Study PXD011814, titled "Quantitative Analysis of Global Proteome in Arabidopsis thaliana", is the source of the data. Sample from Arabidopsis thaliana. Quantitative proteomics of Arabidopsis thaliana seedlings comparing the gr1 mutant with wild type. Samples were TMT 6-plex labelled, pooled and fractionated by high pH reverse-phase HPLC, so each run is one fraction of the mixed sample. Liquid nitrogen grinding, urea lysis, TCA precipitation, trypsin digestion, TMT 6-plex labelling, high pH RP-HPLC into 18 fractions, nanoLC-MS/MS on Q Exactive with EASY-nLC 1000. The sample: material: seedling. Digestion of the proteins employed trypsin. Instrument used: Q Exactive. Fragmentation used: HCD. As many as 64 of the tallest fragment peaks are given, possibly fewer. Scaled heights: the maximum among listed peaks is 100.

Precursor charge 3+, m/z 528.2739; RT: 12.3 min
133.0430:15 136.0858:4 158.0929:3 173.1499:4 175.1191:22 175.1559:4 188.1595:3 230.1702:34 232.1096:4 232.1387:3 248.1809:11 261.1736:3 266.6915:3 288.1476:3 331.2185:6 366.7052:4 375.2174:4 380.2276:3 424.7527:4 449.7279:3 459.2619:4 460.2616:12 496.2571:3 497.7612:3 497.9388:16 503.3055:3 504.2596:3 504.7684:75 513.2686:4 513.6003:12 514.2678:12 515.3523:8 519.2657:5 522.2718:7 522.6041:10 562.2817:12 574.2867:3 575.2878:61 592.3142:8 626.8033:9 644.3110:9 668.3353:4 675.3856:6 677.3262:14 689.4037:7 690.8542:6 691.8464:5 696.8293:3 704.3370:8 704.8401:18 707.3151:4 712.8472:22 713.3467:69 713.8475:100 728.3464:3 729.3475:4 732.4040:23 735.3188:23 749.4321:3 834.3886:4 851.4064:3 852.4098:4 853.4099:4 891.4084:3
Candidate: (tmt)-TEDC(cam)VGC(cam)K(tmt)R - 99%
Modifications: a TMT 6/10/11-plex tag on the N-terminus, carbamidomethylation on C4, carbamidomethylation on C7 and a TMT 6/10/11-plex tag on K8
Chemical formula: C58[13C]8H113N17[15N]2O21S2
Theoretical neutral mass: 1581.8009 Da
Error: -0.6 ppm
Cleavages seen: 8 of 8
From protein: Photosystem I iron-sulfur center (psaC, P62090)
Location: 45-53
Species: Arabidopsis thaliana
Precursor neutral mass: 1581.800 Da
Residues whose order the peaks leave open: none
Identified fragments:
133.0430 15 Imm-C(cam)
136.0858 4 none
158.0929 3 y1-NH3
173.1499 4 none
175.1191 22 y1
175.1559 4 none
188.1595 3 none
230.1702 34 intact tag
232.1096 4 none
232.1387 3 none
248.1809 11 none
261.1736 3 none
266.6915 3 y2++
288.1476 3 none
331.2185 6 b1
366.7052 4 y4-NH3++
375.2174 4 y4++
380.2276 3 none
424.7527 4 y5++
449.7279 3 none
459.2619 4 none
460.2616 12 b2
496.2571 3 y6-NH3++
497.7612 3 none
497.9388 16 none
503.3055 3 none
504.2596 3 none
504.7684 75 y6++
513.2686 4 none
513.6003 12 none
514.2678 12 none
515.3523 8 y2-NH3
519.2657 5 none
522.2718 7 precursor-H2O+++
522.6041 10 precursor-NH3+++
562.2817 12 y7++
574.2867 3 none
575.2878 61 b3
592.3142 8 none
626.8033 9 y8++
644.3110 9 none
668.3353 4 none
675.3856 6 y3-NH3
677.3262 14 none
689.4037 7 none
690.8542 6 none
691.8464 5 none
696.8293 3 none
704.3370 8 none
704.8401 18 none
707.3151 4 none
712.8472 22 none
713.3467 69 none
713.8475 100 none
728.3464 3 none
729.3475 4 none
732.4040 23 y4-NH3
735.3188 23 b4
749.4321 3 y4
834.3886 4 b5
851.4064 3 none
852.4098 4 none
853.4099 4 none
891.4084 3 b6